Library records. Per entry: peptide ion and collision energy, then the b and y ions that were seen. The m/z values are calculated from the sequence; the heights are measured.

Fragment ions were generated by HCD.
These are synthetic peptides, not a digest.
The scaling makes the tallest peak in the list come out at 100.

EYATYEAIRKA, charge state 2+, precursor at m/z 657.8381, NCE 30
218.150[8] <y(2)> | 293.113[58] <b(2)> | 364.150[21] <b(3)> | 374.251[27] <y(3)> | 425.743[18] <y(7)^2> | 465.198[12] <b(4)> | 476.267[31] <y(8)^2> | 487.335[22] <y(4)> |
511.785[49] <y(9)^2> | 558.372[58] <y(5)> | 593.317[21] <y(10)^2> | 613.314[8] <b(10)^2> | 628.261[4] <b(5)> | 687.415[92] <y(6)> | 850.478[100] <y(7)> | 951.526[88] <y(8)> |
1022.563[75] <y(9)> | 1097.526[3] <b(9)>

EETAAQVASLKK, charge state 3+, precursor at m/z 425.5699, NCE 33
147.113[31] <y(1)> | 238.166[5] <y(4)^2> | 259.092[11] <b(2)> | 273.684[7] <y(5)^2> | 275.208[43] <y(2)> | 323.218[2] <y(6)^2> | 360.140[23] <b(3)> | 387.248[6] <y(7)^2> |
388.292[15] <y(3)> | 422.766[9] <y(8)^2> | 431.177[29] <b(4)> | 458.285[10] <y(9)^2> | 475.324[54] <y(4)> | 502.214[23] <b(5)> | 546.361[100] <y(5)> | 630.273[10] <b(6)> |
645.429[58] <y(6)> | 729.341[2] <b(7)> | 773.488[14] <y(7)> | 844.525[15] <y(8)> | 915.562[6] <y(9)>

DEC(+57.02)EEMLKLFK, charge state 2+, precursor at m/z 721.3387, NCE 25
147.113[27] <y(1)> | 245.077[21] <b(2)> | 294.181[34] <y(2)> | 405.107[21] <b(3)> | 407.265[28] <y(3)> | 518.210[2] <b(8)^2> | 534.150[10] <b(4)> | 535.360[23] <y(4)> |
574.752[2] <b(9)^2> | 599.304[100] <y(9)^2> | 648.444[17] <y(5)> | 663.193[16] <b(5)> | 663.825[39] <y(10)^2> | 779.485[25] <y(6)> | 794.233[14] <b(6)> | 907.317[16] <b(7)> |
908.527[29] <y(7)> | 1035.412[4] <b(8)> | 1037.570[28] <y(8)> | 1148.496[19] <b(9)> | 1197.601[18] <y(9)> | 1295.565[14] <b(10)>